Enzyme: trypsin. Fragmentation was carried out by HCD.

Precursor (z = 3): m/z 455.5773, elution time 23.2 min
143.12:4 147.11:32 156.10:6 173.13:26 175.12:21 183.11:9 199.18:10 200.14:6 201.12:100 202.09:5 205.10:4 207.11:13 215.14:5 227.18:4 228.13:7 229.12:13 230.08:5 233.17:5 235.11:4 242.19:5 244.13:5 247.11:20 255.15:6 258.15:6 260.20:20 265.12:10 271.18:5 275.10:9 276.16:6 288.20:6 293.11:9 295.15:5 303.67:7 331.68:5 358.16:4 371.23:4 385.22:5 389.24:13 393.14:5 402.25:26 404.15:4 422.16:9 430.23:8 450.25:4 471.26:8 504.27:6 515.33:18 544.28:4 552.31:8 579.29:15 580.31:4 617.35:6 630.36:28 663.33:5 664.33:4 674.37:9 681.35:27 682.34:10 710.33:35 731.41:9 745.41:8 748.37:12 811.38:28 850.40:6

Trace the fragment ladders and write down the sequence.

Since the precursor at m/z 455.5773 has charge 3+, its neutral mass is 1363.710 Da.

y ladder from the C-terminus, baseline water + proton = 19.018:
y1 175.12: +156.10 = R
y2 288.20: +113.08 = L/I
y3 402.25: +114.05 = N
y4 515.33: +113.08 = L/I
y5 630.36: +115.03 = D
y6 731.41: +101.05 = T
From the final y ion to the full peptide (MH+): 633.31 = residues not identified by this step

b series, read from the N-terminus, beginning at a proton (1.007):
b2 242.19: +241.18 = a gap that could be K + L/I
b4 471.26: +229.07 = a gap that could be D + N
b ion 850.40: +379.14 = residues not identified by this step

From b 471.26, y 731.41 and the neutral mass: 163.05 = Y

Result: <241.18><229.07>YTDLNLR, incomplete where a mass is shown. Each L may be isoleucine.

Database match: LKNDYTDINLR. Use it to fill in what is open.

241.18: LK, 241.179 by calculation
229.07: ND, 229.070 by calculation
Peptide mass: 1363.710 Da (calculated).

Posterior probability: 99%
Labelled peaks: y5 630.36 | y3 402.25 | y1 175.12 | y4 515.33 | y6 731.41 | b4 471.26 | b7 850.40 | y2 288.20 | y3-17 385.22 | b2 242.19 | y2-17 271.18